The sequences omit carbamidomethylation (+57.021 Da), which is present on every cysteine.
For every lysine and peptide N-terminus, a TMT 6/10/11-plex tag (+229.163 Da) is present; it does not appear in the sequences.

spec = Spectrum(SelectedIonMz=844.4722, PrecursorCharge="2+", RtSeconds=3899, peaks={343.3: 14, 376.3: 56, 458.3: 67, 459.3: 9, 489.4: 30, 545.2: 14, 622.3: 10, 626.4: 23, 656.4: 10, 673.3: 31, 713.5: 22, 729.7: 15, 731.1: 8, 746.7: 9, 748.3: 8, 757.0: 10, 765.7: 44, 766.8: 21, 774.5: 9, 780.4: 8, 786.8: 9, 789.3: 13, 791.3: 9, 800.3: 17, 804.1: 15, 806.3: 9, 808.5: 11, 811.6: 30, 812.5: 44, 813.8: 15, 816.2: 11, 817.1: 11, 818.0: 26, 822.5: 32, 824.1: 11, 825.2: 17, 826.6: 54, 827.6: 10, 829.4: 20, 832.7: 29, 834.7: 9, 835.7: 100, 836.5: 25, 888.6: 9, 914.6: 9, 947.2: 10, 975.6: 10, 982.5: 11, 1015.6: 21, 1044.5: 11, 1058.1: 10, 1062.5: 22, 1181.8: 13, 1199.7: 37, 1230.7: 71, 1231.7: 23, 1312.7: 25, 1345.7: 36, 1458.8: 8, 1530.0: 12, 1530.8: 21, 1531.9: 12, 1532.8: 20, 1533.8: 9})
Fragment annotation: y1 (376.3); y2 (489.4); y3 (626.4); y4 (713.5); y6 (914.6); y7 (1015.6); y9 (1230.7); y10 (1345.7); b1 (343.3); b2 (458.3); b3 (545.2); b4 (673.3); b5 (774.5); b6 (888.6); b7 (975.6); b8 (1062.5); b9 (1199.7); b10 (1312.7); b4-17 (656.4); b8-18 (1044.5); parent-18^2 (835.7); b2 iso1 (459.3); y9 iso1 (1231.7)
Proposed peptides:
* IDSQTNSSHLK	almost certain, 99%
Monoisotopic mass: 1686.9306 Da; Bond coverage: 10 of 10; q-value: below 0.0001; Protein match: Receptor-type tyrosine-protein phosphatase kappa (PTPRK, Q15262); Position in protein: 1164-1174; Protein's organism: Homo sapiens; Precursor neutral mass: 1686.930 Da

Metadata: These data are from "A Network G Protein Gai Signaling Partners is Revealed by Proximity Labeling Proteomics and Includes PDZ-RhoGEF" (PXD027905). The origin of the sample is Homo sapiens. Protein digestion was performed with trypsin. Instrument: Orbitrap Fusion; fragmentation: CID. Fragment masses are of low resolution, good to about 0.5 m/z.